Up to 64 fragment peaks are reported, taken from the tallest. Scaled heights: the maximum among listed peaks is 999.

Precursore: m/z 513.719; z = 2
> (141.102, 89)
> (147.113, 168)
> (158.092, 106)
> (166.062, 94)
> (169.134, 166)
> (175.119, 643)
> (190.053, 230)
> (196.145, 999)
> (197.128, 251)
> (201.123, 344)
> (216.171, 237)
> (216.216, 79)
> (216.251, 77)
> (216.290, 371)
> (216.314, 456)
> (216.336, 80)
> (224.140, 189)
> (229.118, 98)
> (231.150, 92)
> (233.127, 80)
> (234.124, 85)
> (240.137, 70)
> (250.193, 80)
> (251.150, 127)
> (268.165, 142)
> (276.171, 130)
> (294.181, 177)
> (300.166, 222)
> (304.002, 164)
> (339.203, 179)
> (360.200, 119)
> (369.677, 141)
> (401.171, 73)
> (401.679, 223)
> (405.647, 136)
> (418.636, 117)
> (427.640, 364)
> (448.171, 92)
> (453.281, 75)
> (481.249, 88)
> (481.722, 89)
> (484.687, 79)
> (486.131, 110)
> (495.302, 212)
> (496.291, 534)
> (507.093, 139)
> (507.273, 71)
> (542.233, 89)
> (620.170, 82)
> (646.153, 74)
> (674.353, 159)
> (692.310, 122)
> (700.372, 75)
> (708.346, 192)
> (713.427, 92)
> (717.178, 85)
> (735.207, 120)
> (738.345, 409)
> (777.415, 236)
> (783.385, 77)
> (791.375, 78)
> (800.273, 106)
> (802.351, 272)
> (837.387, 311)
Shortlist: {"[Acetyl]-M[Oxidation]EGGSFGAGR": "90%"}
Matched intensity: 15% | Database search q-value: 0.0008 | Protein: Synaptogyrin-3 (SYNGR3, A2VE58) | Residues: 1-10 | Organism: Bos taurus | Observed mass: 1025.423 Da | Stretches of unproven order: G3-S5, G7-G9
Identified fragments:
> (141.102, 89) <n/a>
> (147.113, 168) <n/a>
> (158.092, 106) <y1-NH3+>
> (166.062, 94) <n/a>
> (169.134, 166) <n/a>
> (175.119, 643) <y1+>
> (190.053, 230) <b1+>
> (196.145, 999) <n/a>
> (197.128, 251) <n/a>
> (201.123, 344) <n/a>
> (216.171, 237) <n/a>
> (216.216, 79) <n/a>
> (216.251, 77) <n/a>
> (216.290, 371) <n/a>
> (216.314, 456) <n/a>
> (216.336, 80) <n/a>
> (224.140, 189) <n/a>
> (229.118, 98) <n/a>
> (231.150, 92) <n/a>
> (233.127, 80) <n/a>
> (234.124, 85) <n/a>
> (240.137, 70) <n/a>
> (250.193, 80) <n/a>
> (251.150, 127) <n/a>
> (268.165, 142) <n/a>
> (276.171, 130) <n/a>
> (294.181, 177) <n/a>
> (300.166, 222) <n/a>
> (304.002, 164) <n/a>
> (339.203, 179) <n/a>
> (360.200, 119) <y4+>
> (369.677, 141) <n/a>
> (401.171, 73) <n/a>
> (401.679, 223) <n/a>
> (405.647, 136) <n/a>
> (418.636, 117) <n/a>
> (427.640, 364) <n/a>
> (448.171, 92) <n/a>
> (453.281, 75) <n/a>
> (481.249, 88) <n/a>
> (481.722, 89) <precursor-CH4SO++>
> (484.687, 79) <n/a>
> (486.131, 110) <n/a>
> (495.302, 212) <n/a>
> (496.291, 534) <n/a>
> (507.093, 139) <n/a>
> (507.273, 71) <y5+>
> (542.233, 89) <n/a>
> (620.170, 82) <n/a>
> (646.153, 74) <n/a>
> (674.353, 159) <n/a>
> (692.310, 122) <n/a>
> (700.372, 75) <n/a>
> (708.346, 192) <y8+>
> (713.427, 92) <n/a>
> (717.178, 85) <n/a>
> (735.207, 120) <n/a>
> (738.345, 409) <n/a>
> (777.415, 236) <n/a>
> (783.385, 77) <n/a>
> (791.375, 78) <n/a>
> (800.273, 106) <n/a>
> (802.351, 272) <n/a>
> (837.387, 311) <y9+>

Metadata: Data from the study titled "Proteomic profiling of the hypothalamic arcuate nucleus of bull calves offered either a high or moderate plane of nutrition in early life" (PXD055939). The sample was obtained from Bos taurus. Conditions of this sample: material: hypothalamic arcuate nucleus. The peptides result from digestion with trypsin. Instrument: Q Exactive HF (fragmentation by HCD).